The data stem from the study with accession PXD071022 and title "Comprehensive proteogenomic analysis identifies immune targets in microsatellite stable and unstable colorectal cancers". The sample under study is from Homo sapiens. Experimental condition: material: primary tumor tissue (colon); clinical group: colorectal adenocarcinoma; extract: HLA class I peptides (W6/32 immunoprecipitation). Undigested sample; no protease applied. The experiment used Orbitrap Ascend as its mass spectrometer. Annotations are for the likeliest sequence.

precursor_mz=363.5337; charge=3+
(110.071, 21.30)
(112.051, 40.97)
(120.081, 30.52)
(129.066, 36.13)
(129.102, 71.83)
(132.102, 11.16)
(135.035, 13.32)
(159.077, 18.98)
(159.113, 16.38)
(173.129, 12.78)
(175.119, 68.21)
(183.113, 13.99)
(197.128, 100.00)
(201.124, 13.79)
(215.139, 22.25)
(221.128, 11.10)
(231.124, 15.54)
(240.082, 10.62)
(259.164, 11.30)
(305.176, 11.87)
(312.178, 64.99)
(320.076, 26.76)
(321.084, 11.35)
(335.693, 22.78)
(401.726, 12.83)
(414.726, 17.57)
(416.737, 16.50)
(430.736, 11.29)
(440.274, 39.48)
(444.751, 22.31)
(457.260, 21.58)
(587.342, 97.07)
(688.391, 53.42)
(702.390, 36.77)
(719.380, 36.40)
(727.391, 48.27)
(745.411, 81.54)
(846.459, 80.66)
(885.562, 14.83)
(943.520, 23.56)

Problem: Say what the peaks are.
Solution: 175.119 [y1], 312.178 [y2], 440.274 [y3], 587.342 [y4], 688.391 [y5], 745.411 [y6], 846.459 [y7], 335.693 [y5-H2O++], 414.726 [y7-H2O++], 215.139 [a2], 159.077 [int(TG)], 110.071 [imm H], 120.081 [imm F]

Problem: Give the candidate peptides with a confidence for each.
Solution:
- EITGTFKHR, high